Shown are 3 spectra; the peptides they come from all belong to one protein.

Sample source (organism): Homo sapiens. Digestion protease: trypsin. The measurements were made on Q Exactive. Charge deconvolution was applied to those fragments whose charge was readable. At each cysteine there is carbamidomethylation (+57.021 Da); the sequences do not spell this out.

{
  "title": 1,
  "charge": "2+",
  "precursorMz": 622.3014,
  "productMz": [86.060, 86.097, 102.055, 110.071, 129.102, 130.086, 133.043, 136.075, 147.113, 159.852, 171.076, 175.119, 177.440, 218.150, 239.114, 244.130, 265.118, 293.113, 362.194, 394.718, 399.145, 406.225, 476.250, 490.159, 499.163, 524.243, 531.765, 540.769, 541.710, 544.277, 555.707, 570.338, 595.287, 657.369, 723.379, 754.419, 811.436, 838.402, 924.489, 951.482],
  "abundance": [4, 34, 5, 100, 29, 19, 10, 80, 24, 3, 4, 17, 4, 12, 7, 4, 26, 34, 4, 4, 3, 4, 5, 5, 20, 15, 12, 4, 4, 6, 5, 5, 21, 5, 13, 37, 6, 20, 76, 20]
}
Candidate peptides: {"YELDKAFSDR": "confident, 99%"}
Ions assigned: 86.097 [imm. L/I] | 102.055 [imm. E] | 136.075 [imm. Y] | 175.119 [y1] | 244.130 [int. DK] | 265.118 [a2] | 293.113 [b2] | 362.194 [y6++] | 476.250 [y8++] | 524.243 [y4] | 531.765 [y9-H2O++] | 540.769 [y9++] | 595.287 [y5] | 723.379 [y6] | 838.402 [y7] | 951.482 [y8]

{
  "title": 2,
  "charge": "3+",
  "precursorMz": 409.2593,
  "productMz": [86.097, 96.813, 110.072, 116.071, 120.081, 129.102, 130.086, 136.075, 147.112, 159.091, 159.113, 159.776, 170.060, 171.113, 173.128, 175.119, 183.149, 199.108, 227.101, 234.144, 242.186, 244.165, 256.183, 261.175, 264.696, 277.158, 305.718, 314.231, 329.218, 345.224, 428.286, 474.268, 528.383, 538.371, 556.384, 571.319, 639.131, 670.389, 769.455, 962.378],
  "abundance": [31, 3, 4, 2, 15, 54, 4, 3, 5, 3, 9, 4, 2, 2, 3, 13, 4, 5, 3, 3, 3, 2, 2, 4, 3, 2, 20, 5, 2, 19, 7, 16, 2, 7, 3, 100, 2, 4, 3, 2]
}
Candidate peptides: {"KSLKVVPEGIR": "confident, 99%"}
Ions assigned: 86.097 [imm. L/I] | 171.113 [int. GI] | 175.119 [y1] | 199.108 [b2-NH3] | 227.101 [int. PE] | 242.186 [int. LK] | 277.158 [y5-H2O++] | 329.218 [b3] | 345.224 [y3] | 428.286 [int. SLKV] | 474.268 [y4] | 528.383 [a5] | 538.371 [b5-H2O] | 556.384 [b5] | 571.319 [y5] | 670.389 [y6] | 769.455 [y7]

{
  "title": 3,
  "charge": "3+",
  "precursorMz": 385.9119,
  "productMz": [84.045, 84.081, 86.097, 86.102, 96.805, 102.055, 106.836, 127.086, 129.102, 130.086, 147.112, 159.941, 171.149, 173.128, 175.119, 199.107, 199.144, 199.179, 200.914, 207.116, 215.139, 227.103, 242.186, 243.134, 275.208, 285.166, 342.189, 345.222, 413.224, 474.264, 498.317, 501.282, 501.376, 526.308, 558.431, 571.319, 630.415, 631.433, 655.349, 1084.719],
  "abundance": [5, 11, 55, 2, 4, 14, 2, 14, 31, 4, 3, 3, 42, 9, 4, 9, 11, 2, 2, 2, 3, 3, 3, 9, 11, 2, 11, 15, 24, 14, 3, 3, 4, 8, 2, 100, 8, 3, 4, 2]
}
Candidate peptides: {"RQGALELIKK": "confident, 99%"}
Ions assigned: 84.045 [imm. E-H2O] | 84.081 [imm. K-NH3] | 86.097 [imm. L/I] | 102.055 [imm. E] | 129.102 [y1-H2O] | 130.086 [y1-NH3] | 147.112 [y1] | 207.116 [b4++] | 275.208 [y2] | 285.166 [b2] | 342.189 [b3] | 413.224 [b4] | 498.317 [a5] | 501.376 [y4] | 526.308 [b5] | 630.415 [y5] | 655.349 [b6]

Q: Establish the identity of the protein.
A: Complement C3 (C3, P01024).